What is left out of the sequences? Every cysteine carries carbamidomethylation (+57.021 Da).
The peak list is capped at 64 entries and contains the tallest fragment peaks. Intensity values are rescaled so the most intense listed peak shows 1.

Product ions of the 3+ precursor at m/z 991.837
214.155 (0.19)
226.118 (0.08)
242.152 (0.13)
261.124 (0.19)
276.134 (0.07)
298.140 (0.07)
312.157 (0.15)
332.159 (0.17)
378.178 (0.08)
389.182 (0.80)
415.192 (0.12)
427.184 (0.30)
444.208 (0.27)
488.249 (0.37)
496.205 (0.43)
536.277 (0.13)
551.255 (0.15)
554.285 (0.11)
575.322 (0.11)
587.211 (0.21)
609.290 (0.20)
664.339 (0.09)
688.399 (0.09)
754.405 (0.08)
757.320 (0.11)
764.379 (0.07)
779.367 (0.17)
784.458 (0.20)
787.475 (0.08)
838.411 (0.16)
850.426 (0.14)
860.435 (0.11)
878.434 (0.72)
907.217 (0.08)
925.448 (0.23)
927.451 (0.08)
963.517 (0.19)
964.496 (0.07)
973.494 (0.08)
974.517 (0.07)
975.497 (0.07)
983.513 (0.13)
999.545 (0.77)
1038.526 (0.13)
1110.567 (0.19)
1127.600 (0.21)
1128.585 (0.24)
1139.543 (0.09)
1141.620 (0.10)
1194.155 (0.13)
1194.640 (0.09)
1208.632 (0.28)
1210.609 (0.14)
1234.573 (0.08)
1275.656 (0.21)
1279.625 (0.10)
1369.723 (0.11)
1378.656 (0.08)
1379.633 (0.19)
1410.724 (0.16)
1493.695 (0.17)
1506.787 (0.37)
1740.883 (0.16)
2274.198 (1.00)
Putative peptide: (pyro)-QSLDCLGEQVQLIHELQPDVILEASR (very likely)
Mods: cyclisation to pyroglutamate on the N-terminus; Chemical formula: C128H209N35O44S; Calculated monoisotopic mass: 2972.4913 Da; Explained intensity: 33%; Backbone bonds with an ion: 12 of 25; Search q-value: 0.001; Organism: Danio rerio; Precursor neutral mass: 2972.489 Da; Stretches of unproven order: Q1-L3, E8-I13, E15-L16, P18-D19, L22-R26
Annotated peaks: y20 at 2274.198, y9 at 999.545, y13 at 1506.787, b4 at 427.184, y20-H2O 2+ at 1128.585, y10 at 1127.600, b5 at 587.211, y10-NH3 at 1110.567, b3 at 312.157, y21 2+ at 1194.155, y12 at 1369.723, b7 at 757.320, y5 at 575.322, y6 at 688.399, y7 at 787.475

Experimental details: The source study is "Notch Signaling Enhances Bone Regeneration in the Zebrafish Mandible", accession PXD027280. The biological source of the sample is Danio rerio. Conditions of this sample: material: regenerating mandible tissue. The proteins were cleaved with trypsin. Tandem mass spectra were obtained on Q Exactive HF. Where isotope peaks gave a fragment's charge, it was converted to its singly charged m/z.